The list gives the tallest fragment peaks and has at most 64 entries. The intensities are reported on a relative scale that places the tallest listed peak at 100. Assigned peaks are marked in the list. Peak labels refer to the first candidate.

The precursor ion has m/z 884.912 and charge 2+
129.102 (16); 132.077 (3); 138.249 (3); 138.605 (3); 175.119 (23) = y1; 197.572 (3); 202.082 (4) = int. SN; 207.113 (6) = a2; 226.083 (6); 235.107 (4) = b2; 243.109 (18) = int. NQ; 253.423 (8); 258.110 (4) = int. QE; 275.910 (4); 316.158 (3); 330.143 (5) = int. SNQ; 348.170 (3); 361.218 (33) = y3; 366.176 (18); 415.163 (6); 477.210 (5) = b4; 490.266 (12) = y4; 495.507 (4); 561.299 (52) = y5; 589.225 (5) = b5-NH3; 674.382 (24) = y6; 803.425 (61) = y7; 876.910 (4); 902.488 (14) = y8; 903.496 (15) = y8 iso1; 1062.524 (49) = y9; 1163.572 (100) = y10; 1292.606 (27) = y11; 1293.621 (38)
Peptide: FSNQETC(cam)VEIAESVR, confident
Cleavages seen: 11 of 14; Protein: ribose-phosphate diphosphokinase (NEMVEDRAFT_v1g180130, A7RNC7); Residues: 35-49; Residues whose order the peaks leave open: F1-S2, N3-Q4, S13-V14

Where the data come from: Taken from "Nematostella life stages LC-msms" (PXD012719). Organism of origin: Nematostella vectensis. Cleaved with trypsin. Which instrument? Q Exactive. Multiply charged fragments may be listed at their singly charged m/z, since the data were charge-deconvoluted.